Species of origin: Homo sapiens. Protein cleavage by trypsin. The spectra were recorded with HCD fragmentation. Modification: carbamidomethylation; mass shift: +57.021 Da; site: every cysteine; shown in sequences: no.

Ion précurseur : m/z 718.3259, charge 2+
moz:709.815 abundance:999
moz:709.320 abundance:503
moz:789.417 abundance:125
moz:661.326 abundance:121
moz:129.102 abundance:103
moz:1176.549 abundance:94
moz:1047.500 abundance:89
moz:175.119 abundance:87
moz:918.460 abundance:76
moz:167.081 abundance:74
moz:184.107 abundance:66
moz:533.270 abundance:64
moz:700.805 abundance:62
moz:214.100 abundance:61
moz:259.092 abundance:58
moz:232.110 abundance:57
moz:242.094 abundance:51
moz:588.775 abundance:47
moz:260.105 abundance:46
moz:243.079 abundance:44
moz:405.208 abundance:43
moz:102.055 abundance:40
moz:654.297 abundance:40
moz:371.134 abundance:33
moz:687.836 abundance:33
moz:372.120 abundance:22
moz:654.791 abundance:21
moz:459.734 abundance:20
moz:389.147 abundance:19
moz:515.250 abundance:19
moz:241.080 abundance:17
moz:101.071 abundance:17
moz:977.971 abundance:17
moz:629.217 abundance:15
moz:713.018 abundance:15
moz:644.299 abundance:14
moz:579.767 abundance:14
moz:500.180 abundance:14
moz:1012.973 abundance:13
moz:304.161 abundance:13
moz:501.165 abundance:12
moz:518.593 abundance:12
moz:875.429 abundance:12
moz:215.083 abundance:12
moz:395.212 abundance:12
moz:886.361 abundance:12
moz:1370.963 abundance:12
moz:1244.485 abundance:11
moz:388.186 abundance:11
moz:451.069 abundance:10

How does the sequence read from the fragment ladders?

A neutral mass of 1434.637 Da follows from the precursor at m/z 718.3259 with charge 2+.

For the y series, read from the C-terminus and start from water plus a proton (19.018):
y1 175.119: +156.101 = R
y2 304.161: +129.042 = E
y3 405.208: +101.047 = T
y4 533.270: +128.062 = Q
y5 661.326: +128.056 = Q
y6 789.417: +128.091 = K
y7 918.460: +129.043 = E
y8 1047.500: +129.040 = E
y9 1176.549: +129.049 = E
From the final y ion to the whole peptide (MH+): 259.10 = a mass that would fit C(+57.02) + V, or M + Q

Beginning at a proton (1.007), read the b ions from the N-terminus:
b2 260.105: +259.098 = a mass that would fit C(+57.02) + V, or M + Q
b3 389.147: +129.042 = E

Sequence with mass gaps: [259.098]EEEKQQTER.

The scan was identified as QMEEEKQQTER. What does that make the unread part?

- QM: calculated 259.099, observed 259.098
Calculated mass 1434.641 Da; observed 1434.637 Da.

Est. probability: 99%
Annotated peaks: 101.071 = a1+, 102.055 = immonium E, 175.119 = y1+, 232.110 = a2+, 241.080 = int EE-H2O, 242.094 = b2-H2O+, 243.079 = b2-NH3+, 259.092 = int EE, 260.105 = b2+, 304.161 = y2+, 371.134 = b3-H2O+, 372.120 = b3-NH3+, 388.186 = y3-NH3+, 389.147 = b3+, 395.212 = y6++, 405.208 = y3+, 459.734 = y7++, 500.180 = b4-H2O+, 501.165 = b4-NH3+, 515.250 = y4-H2O+, 533.270 = y4+, 579.767 = y9-H2O++, 588.775 = y9++, 629.217 = b5-H2O+, 644.299 = y5-NH3+, 654.297 = y10++, 661.326 = y5+, 709.320 = p-H2O++, 709.815 = p-NH3++, 789.417 = y6+, 886.361 = b7-NH3+, 918.460 = y7+, 1047.500 = y8+, 1176.549 = y9+